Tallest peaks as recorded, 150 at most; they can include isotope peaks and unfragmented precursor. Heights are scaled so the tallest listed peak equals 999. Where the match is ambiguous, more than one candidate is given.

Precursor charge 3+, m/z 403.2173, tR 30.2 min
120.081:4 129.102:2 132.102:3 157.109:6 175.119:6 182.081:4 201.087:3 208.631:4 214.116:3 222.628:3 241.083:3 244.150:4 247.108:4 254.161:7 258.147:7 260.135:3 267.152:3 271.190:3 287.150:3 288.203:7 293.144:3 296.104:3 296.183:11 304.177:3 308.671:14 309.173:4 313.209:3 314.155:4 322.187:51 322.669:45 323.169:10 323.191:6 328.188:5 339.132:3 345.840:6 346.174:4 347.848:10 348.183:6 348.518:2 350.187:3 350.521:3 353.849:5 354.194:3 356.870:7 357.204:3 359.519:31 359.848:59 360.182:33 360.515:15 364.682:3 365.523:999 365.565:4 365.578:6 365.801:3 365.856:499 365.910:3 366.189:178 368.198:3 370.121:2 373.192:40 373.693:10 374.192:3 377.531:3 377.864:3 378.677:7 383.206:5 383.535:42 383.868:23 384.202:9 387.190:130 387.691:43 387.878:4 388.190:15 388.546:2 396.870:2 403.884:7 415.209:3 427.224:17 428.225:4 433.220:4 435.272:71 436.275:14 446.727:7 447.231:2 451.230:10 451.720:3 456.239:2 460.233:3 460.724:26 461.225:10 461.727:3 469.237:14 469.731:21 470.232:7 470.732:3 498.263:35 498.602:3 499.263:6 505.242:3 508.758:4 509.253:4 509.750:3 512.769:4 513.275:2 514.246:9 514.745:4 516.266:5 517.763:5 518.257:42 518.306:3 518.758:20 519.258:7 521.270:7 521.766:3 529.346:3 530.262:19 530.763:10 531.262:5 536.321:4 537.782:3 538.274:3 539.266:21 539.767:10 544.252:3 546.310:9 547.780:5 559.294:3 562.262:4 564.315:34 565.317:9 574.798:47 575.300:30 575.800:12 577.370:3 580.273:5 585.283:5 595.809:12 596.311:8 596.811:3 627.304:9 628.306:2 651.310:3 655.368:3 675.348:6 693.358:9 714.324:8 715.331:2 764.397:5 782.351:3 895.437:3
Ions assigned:
- y1 +L, 132.102
- y2 +R, 288.203
- y3 +F, 435.272
- y4 +E, 564.315
- y5 +E, 693.358
- y6 +A, 764.397
- y7 +M, 895.437
- b2 +RR, 313.209
- b2²⁺, 157.109
- b3²⁺ +M, 222.628
- b4²⁺ +A, 258.147
- b5²⁺ +E, 322.669
- b6²⁺ +E, 387.190
- b7²⁺ +F, 460.724
- y4-H2O, 546.310
- y5-H2O, 675.348
- y8-NH3²⁺, 517.763
- b2-NH3, 296.183
- b3-NH3, 427.224
- b3-NH3²⁺, 214.116
- b4-NH3, 498.263
- b5-NH3, 627.304
- b5-NH3²⁺, 314.155
- b6-NH3²⁺, 378.677
- b7-H2O²⁺, 451.720
- b8-NH3²⁺, 530.262
- int(EFR-H2O), 415.209
- int(EFR), 433.220
- int(EEFR), 562.262
- imm(F), 120.081
- b5²⁺ iso1, 323.169
- b6²⁺ iso1, 387.691
- b6²⁺ iso2, 388.190
- b3-NH3 iso1, 428.225
- y3 iso1, 436.275
- b7²⁺ iso1, 461.225
- b7²⁺ iso2, 461.727
- b4-NH3 iso1, 499.263
- b8-NH3²⁺ iso1, 530.763
- b8-NH3²⁺ iso2, 531.262
- y4 iso1, 565.317
- b5-NH3 iso1, 628.306
Hits:
1. RRMAEEFRL - fairly high
Modified residues: none
Calculated mass: 1206.6292 Da
Mass error: +0.8 ppm
Explained intensity: 20%
Backbone bonds with an ion: 7 of 8
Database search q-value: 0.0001
Source protein: DNA-directed RNA polymerase II subunit RPB1 (POLR2A, P24928)
Protein's organism: Homo sapiens
Precursor neutral mass: 1206.630 Da
Residues whose order the peaks leave open: none

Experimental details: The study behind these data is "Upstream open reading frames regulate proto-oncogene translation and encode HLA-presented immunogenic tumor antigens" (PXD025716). Sample species: Homo sapiens. Recorded for this sample: material: CD34-enriched hematopoietic progenitor cells from mobilized blood; clinical group: benign (no hematological malignancy); extract: HLA class I peptides (W6/32 immunoaffinity); method: nano-LC-MS/MS, Orbitrap Fusion Lumos, CID, positive. Protease digestion: not performed. The peptide ions were fragmented by CID.